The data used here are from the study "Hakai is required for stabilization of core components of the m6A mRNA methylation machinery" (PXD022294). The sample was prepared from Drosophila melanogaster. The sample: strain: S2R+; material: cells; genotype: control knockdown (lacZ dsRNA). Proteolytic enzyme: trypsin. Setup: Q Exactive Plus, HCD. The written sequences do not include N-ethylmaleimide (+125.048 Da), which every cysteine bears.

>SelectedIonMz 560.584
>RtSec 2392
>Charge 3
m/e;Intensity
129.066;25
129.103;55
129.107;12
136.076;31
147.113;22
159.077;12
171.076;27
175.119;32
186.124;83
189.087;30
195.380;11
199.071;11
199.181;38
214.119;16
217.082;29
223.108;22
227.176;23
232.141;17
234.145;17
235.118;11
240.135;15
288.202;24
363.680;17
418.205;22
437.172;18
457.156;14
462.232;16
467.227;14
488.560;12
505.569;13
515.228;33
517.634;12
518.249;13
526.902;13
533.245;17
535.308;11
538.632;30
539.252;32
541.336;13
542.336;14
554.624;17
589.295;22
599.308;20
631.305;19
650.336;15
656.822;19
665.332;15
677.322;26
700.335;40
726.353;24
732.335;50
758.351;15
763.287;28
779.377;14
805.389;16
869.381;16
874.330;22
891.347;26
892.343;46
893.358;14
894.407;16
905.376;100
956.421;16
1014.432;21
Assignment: TDSDM[+15.9949]KLM[+15.9949]HGDELR - 90%
Calculated mass: 1678.7291 Da | Matched intensity: 25% | Backbone bonds with an ion: 7 of 13 | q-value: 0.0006 | Protein: Regulator of nonsense transcripts 1 homolog (Upf1, Q9VYS3) | Protein's organism: Drosophila melanogaster | Measured neutral mass: 1678.730 Da
What each peak is: 175.119 is y1 +R; 288.202 is y2 +L; 589.295 is y5 +GDE; 726.353 is y6 +H; 363.680 is y6++; 631.305 is y10++; 732.335 is y12++ +SD; 488.560 is y12+++; 526.902 is y13+++ +D; 217.082 is b2 +TD; 599.308 is y10-CH4SO++; 700.335 is y12-CH4SO++; 199.071 is b2-H2O; 189.087 is a2; 539.252 is parent-CH4SO+++